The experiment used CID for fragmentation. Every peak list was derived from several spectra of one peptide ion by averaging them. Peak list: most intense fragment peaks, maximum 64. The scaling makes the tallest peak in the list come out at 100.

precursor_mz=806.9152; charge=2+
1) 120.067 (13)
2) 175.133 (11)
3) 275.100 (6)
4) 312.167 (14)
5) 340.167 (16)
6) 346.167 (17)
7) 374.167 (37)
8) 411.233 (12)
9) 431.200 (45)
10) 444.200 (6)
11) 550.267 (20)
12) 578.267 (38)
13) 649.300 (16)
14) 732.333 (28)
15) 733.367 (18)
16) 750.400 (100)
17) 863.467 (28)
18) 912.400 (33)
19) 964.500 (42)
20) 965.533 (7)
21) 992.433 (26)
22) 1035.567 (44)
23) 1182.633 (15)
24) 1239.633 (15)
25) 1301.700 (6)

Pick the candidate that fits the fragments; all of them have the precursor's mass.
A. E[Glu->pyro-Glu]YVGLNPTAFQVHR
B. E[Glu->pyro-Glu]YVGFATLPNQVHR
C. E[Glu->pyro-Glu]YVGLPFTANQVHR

Answer: B

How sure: 0.99
Annotation: 750.400 is y6, 431.200 is b4, 1035.567 is y9, 964.500 is y8, 578.267 is b5, 374.167 is b3, 863.467 is y7, 732.333 is b7-H2O, 550.267 is a5, 733.367 is y6-NH3, 346.167 is a3, 649.300 is b6, 1182.633 is y10, 1239.633 is y11, 312.167 is y2, 411.233 is y3, 1301.700 is b12, 275.100 is b2